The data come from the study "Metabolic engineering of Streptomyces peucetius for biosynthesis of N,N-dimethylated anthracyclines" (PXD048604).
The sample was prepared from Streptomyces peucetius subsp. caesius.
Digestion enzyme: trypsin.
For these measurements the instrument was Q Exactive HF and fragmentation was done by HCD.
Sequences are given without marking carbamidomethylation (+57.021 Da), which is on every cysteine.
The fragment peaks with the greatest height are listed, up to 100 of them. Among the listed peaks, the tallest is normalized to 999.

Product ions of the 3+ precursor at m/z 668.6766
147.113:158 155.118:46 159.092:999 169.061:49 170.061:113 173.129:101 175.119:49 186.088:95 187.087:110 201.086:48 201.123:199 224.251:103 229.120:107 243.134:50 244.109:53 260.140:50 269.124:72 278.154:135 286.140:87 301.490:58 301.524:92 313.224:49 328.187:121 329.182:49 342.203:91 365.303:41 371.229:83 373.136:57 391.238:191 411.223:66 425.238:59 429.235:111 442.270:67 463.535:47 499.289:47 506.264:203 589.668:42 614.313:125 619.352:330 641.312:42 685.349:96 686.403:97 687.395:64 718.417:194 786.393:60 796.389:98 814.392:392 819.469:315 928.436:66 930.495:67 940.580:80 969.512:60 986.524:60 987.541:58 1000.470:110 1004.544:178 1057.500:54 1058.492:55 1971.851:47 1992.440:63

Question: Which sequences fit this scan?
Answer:
* KALEGDAEWGQTVLDLMK - 0.99

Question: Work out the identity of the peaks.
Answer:
* 147.113 = y1
* 159.092 = immonium W
* 173.129 = internal TV-CO
* 186.088 = internal GQ
* 201.086 = internal AE
* 201.123 = internal TV
* 229.120 = internal LD
* 243.134 = internal LE
* 244.109 = internal WG
* 278.154 = y2
* 313.224 = b3
* 328.187 = internal VLD
* 329.182 = internal QTV
* 342.203 = internal LDL
* 373.136 = internal EGDA
* 391.238 = y3
* 425.238 = b4-NH3
* 429.235 = internal TVLD
* 442.270 = b4
* 499.289 = b5
* 506.264 = y4
* 614.313 = b6
* 619.352 = y5
* 685.349 = b7
* 718.417 = y6
* 796.389 = b8-H2O
* 814.392 = b8
* 819.469 = y7
* 930.495 = y8-NH3
* 986.524 = y9-H2O
* 1000.470 = b9
* 1004.544 = y9
* 1057.500 = b10

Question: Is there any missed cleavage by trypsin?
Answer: Yes, 1: after K1.